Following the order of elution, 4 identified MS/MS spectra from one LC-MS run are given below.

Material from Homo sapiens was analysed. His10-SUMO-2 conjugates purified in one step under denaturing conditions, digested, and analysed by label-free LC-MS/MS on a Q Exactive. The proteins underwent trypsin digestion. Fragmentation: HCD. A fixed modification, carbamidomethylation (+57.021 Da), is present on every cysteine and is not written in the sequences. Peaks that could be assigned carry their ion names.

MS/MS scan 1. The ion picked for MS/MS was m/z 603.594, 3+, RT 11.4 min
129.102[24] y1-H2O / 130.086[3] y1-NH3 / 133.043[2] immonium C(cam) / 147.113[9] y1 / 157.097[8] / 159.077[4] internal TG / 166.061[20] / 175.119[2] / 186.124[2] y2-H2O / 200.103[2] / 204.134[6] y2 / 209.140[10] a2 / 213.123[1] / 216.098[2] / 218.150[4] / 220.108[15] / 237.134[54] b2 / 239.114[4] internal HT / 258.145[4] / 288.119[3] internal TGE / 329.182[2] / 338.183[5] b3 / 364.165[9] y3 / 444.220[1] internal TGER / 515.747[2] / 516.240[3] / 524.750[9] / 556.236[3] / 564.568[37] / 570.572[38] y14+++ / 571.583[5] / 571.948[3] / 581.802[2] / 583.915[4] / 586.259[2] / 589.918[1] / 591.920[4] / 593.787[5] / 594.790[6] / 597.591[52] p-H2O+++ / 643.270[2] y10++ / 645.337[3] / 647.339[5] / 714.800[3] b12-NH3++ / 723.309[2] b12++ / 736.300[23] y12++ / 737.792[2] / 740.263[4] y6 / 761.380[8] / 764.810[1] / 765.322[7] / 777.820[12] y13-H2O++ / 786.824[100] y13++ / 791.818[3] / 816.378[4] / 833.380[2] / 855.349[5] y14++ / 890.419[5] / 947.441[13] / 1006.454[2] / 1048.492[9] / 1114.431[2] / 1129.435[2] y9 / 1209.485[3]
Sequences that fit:
#1 VHTGERPYECSECGK, probability 99%

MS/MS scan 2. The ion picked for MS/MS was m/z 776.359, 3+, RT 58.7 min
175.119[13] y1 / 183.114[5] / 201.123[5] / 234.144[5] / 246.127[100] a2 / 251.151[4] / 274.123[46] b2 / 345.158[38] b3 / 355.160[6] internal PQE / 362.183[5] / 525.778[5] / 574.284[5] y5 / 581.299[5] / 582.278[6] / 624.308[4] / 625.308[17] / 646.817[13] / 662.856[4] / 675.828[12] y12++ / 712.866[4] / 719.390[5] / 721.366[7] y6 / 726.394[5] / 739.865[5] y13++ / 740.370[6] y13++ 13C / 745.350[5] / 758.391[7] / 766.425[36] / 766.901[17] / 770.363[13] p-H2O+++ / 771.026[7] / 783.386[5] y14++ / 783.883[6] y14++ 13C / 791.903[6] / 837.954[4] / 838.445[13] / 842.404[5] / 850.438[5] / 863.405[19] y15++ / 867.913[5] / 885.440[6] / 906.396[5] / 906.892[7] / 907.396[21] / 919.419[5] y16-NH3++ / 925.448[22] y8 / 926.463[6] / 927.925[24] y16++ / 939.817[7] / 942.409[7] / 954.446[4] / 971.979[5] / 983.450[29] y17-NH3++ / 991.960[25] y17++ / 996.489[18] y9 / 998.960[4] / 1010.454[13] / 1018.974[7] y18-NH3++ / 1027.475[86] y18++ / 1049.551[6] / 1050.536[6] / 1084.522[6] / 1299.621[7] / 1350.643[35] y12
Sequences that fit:
#1 CLAQECSKPQEAFGFEQAAR, probability 99%
Species: Homo sapiens

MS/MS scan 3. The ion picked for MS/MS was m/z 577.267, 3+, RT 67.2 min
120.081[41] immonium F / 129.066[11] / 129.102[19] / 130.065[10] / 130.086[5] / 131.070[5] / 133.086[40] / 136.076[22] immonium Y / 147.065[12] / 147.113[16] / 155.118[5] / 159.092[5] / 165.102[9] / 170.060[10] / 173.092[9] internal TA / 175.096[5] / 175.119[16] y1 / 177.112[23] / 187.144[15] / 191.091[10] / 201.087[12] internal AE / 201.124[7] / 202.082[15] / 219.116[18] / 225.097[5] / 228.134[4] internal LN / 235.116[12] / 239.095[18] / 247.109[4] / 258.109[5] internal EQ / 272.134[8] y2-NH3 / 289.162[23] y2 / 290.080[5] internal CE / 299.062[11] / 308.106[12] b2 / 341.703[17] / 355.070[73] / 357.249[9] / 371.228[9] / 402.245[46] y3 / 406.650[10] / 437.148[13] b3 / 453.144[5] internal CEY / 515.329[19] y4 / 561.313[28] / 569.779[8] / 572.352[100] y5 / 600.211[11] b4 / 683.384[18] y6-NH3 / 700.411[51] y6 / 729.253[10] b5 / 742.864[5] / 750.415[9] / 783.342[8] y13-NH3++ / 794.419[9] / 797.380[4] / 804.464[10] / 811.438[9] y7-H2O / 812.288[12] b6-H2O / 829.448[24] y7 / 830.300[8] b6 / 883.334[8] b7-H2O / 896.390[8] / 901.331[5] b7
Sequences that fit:
#1 FCEYETAEQGLLNR, probability 99%

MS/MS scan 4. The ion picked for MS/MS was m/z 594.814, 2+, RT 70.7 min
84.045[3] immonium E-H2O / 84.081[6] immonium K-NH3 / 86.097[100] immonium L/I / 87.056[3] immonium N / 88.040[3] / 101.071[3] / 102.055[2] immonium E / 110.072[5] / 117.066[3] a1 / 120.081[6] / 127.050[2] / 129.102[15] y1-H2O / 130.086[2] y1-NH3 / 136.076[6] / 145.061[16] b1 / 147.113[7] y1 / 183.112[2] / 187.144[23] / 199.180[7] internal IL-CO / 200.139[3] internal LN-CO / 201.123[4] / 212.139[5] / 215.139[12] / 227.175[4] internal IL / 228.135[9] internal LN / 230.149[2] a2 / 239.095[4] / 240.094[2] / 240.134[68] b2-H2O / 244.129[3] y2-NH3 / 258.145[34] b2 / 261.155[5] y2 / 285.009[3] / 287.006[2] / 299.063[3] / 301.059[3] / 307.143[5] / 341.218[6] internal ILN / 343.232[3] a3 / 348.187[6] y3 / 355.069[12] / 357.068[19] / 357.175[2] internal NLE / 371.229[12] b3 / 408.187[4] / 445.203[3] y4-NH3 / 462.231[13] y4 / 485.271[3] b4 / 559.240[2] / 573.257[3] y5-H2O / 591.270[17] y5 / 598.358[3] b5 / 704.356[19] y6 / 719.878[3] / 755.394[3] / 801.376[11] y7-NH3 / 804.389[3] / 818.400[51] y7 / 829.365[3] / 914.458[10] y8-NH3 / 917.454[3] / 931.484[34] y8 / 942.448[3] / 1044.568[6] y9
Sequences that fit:
#1 (+43.01)-TILNLENSNK, probability 99%
Species: Homo sapiens